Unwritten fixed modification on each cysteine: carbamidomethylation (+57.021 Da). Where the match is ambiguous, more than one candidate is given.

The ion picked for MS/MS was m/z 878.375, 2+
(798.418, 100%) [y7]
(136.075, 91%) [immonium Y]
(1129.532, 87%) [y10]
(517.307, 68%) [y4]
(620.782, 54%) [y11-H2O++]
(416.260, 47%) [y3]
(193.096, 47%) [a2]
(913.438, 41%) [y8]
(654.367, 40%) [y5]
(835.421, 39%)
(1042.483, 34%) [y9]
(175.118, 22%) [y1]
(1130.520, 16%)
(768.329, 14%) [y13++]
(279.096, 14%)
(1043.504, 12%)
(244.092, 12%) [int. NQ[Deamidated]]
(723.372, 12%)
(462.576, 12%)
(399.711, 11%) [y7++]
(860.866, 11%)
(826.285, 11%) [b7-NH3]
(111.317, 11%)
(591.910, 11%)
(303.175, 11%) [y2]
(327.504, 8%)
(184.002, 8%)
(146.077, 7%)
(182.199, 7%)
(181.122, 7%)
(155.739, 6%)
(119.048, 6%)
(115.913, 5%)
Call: GYYNQ[Deamidated]SEDGSHTLQR
Confidence: 50%
Other candidates: GYYNQ[Deamidated]SEDGSHTIQR (prob. 25%); GYYN[Deamidated]QSEDGSHTIQR (prob. 20%)

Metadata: In terms of species, the sample is from Homo sapiens. Peptide fragmentation: HCD.